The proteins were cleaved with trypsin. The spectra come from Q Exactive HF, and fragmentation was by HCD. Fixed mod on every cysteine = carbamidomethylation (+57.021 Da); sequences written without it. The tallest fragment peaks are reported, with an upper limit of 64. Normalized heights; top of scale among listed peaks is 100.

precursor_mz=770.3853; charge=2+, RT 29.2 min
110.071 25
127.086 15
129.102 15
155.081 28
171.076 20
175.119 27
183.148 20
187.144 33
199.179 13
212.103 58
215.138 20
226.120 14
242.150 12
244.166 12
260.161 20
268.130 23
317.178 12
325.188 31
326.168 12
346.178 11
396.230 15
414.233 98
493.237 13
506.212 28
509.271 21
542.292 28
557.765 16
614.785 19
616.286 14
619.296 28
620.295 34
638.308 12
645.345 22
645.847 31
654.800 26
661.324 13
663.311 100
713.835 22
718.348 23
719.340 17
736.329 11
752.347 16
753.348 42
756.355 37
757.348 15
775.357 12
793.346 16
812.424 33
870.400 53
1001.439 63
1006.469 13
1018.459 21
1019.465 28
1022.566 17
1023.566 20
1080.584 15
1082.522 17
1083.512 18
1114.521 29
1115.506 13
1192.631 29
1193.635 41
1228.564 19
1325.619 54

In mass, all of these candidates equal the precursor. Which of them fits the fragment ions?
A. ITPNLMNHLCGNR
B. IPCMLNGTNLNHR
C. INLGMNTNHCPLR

Option A. Matches among the b and y ions: 15 for A, 5 for B and 2 for C.

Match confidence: high, 90%
Annotated peaks: 110.07 [immonium H]; 175.12 [y1]; 187.14 [a2]; 215.14 [b2]; 325.19 [internal PNL]; 346.18 [y3]; 506.21 [y4]; 557.77 [y9²⁺]; 614.79 [y10²⁺]; 619.30 [y5]; 654.80 [y11-NH3²⁺]; 663.31 [y11²⁺]; 713.84 [y12²⁺]; 756.36 [y6]; 870.40 [y7]; 1001.44 [y8]; 1114.52 [y9]; 1228.56 [y10]; 1325.62 [y11]